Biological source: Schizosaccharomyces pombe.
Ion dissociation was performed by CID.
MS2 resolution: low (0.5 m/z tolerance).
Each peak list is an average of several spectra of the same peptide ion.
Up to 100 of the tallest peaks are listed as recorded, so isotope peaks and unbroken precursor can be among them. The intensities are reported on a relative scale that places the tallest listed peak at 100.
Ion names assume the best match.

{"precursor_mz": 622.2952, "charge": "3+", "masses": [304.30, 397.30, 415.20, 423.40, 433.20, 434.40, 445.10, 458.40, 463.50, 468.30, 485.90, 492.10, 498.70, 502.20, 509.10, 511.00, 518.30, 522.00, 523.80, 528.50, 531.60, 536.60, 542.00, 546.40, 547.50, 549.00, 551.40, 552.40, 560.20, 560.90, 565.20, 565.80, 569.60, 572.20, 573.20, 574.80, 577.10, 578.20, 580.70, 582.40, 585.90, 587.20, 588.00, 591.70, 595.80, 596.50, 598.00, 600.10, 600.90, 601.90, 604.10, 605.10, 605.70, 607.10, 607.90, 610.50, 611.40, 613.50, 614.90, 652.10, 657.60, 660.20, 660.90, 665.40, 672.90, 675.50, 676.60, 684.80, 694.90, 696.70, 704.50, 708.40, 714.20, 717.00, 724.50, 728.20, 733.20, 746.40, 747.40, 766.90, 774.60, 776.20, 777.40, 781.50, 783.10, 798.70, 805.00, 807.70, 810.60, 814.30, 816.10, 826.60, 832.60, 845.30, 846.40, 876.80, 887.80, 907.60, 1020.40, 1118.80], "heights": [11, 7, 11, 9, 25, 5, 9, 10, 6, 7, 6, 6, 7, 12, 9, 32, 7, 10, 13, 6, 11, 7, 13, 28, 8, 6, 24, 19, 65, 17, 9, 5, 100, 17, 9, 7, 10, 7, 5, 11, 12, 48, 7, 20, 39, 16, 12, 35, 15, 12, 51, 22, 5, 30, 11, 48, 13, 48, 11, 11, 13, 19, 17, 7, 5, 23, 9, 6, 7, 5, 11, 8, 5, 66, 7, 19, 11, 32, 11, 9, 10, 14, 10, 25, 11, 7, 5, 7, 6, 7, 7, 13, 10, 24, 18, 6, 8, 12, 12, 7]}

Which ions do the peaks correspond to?
304.30 → y2
433.20 → y3
546.40 → y4
675.50 → y5
746.40 → y6
423.40 → y7++
1020.40 → b8
511.00 → b8++
560.20 → b9++
595.80 → b10++
717.00 → b12++
781.50 → b13++
434.40 → y3 isotope
547.50 → y4 isotope
676.60 → y5 isotope
747.40 → y6 isotope

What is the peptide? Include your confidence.
EHYEYNALVAELEER (99%)

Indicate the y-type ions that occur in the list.
y2, y3, y4, y5, y6 and y7.

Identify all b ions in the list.
b8, b9, b10, b12 and b13.

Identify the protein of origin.
Protein lsd90 (lsd90, A9ZLL8), residues 327 to 341.

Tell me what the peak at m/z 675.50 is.
At m/z 675.50 the ion is y5, which denotes the last 5 residues (ELEER), charge 1+.